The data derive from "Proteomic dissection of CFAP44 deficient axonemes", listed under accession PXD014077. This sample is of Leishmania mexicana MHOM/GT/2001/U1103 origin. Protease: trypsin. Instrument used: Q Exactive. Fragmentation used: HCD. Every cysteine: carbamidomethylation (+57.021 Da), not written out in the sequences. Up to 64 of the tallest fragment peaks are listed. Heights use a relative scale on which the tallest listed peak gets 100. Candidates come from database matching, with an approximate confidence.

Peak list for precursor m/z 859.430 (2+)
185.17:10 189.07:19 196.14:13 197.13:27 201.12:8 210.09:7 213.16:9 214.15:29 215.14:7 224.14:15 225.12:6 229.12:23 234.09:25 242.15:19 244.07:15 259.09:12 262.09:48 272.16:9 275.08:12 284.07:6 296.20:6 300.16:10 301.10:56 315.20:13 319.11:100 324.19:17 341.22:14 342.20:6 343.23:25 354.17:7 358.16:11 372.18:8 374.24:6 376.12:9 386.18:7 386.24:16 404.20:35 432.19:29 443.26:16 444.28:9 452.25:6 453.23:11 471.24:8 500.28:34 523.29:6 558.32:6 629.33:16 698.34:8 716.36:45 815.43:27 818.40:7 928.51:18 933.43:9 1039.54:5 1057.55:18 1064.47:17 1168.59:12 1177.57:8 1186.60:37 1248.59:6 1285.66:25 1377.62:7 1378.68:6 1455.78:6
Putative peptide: QLVEAIMDEMNTPVK
Confidence: 0.99
Explained intensity: 22%; Bond coverage: 10 of 14; Measured neutral mass: 1716.845 Da; Stretches of unproven order: Q1-L2, E9-M10, P13-K15
Ions assigned: y3 at 343.23 | y4 at 444.28 | y5 at 558.32 | y7 at 818.40 | y8 at 933.43 | y9 at 1064.47 | y10 at 1177.57 | y11 at 1248.59 | y12 at 1377.62 | b2 at 242.15 | b3 at 341.22 | b2-H2O at 224.14 | b2-NH3 at 225.12 | b3-NH3 at 324.19 | b4-H2O at 452.25 | b4-NH3 at 453.23 | b5-H2O at 523.29 | a2 at 214.15 | internal VEA at 300.16 | internal LVE at 342.20 | internal MDE at 376.12